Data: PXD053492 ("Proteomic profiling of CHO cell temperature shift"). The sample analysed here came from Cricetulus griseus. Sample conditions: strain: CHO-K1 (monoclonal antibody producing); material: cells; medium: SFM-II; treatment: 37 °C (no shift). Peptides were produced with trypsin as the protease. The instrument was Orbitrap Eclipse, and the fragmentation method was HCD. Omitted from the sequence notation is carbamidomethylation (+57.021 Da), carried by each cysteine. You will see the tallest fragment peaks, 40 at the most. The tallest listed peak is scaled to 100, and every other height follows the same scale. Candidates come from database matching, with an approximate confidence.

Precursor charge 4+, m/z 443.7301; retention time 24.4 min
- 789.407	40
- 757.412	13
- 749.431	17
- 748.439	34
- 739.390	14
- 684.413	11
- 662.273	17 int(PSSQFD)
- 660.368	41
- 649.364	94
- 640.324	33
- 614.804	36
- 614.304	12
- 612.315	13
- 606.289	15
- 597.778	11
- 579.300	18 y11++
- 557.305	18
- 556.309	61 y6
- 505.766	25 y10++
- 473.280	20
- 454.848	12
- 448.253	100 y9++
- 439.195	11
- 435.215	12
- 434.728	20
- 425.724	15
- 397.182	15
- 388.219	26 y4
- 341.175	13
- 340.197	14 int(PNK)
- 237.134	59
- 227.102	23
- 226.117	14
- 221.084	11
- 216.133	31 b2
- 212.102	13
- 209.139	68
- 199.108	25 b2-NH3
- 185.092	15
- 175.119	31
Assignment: SKPSSQFDPNKPAPSGK
Chance of being right: 0.90
Modified residues: none
Monoisotopic mass: 1770.8901 Da
Explained intensity: 30%
Measured neutral mass: 1770.891 Da
Residues the ladder does not order: S1-K2, P3-Q6, P9-K11, P12-A13, P14-K17